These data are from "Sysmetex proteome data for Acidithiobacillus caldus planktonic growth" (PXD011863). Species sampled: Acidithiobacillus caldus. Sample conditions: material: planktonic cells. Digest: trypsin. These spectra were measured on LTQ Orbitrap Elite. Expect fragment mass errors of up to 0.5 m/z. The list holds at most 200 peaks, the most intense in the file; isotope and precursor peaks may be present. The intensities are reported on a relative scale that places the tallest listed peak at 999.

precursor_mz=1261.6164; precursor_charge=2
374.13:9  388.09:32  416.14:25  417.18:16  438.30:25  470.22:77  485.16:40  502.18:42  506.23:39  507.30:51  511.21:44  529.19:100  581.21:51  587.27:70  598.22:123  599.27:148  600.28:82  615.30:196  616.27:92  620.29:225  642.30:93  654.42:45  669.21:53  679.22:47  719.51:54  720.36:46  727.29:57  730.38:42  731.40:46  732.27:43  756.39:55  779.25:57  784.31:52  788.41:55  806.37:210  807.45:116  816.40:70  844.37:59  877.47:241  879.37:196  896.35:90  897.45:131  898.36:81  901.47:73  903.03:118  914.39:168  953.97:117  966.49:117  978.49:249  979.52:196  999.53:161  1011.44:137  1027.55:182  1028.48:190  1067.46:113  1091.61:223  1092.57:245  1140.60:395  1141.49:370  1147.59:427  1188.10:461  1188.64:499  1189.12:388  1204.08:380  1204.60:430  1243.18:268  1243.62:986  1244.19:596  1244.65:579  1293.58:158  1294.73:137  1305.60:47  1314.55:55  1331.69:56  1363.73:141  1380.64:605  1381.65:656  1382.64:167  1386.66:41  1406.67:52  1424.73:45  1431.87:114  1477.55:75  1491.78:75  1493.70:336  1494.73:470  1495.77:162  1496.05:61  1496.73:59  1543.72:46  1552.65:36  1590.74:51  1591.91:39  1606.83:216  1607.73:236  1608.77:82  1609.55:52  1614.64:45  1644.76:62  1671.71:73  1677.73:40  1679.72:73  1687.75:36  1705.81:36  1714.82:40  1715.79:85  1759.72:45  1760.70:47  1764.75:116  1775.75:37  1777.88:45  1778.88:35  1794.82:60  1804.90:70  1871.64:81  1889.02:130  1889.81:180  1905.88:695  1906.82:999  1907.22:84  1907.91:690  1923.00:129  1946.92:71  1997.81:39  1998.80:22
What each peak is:
* 506.23 = y4
* 620.29 = y5
* 719.51 = y6
* 806.37 = y7
* 877.47 = y8
* 978.49 = y9
* 1091.61 = y10
* 1293.58 = y12
* 1380.64 = y13
* 1493.70 = y14
* 1606.83 = y15
* 1764.75 = y17
* 388.09 = b3
* 598.22 = b5
* 1188.64 = b22^2+
* 788.41 = y7-H2O
* 1363.73 = y13-NH3
* 953.97 = y18-H2O^2+
* 581.21 = b5-NH3
* 1011.44 = b9-H2O
* 730.38 = a6
* 807.45 = y7 isotope
* 979.52 = y9 isotope
* 1294.73 = y12 isotope
* 1381.65 = y13 isotope
* 1607.73 = y15 isotope
Top candidate: LC(cam)NIPC(cam)SALLSSDITASVNC(cam)AKK
Posterior probability: 0.90
Alternatives: none in contention
Modified residues: carbamidomethylation on C2, carbamidomethylation on C6 and carbamidomethylation on C20
Explained intensity: 26%
Bond coverage: 15 of 22
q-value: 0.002
Organism: Gallus gallus
Cleavage: one end was not made by the enzyme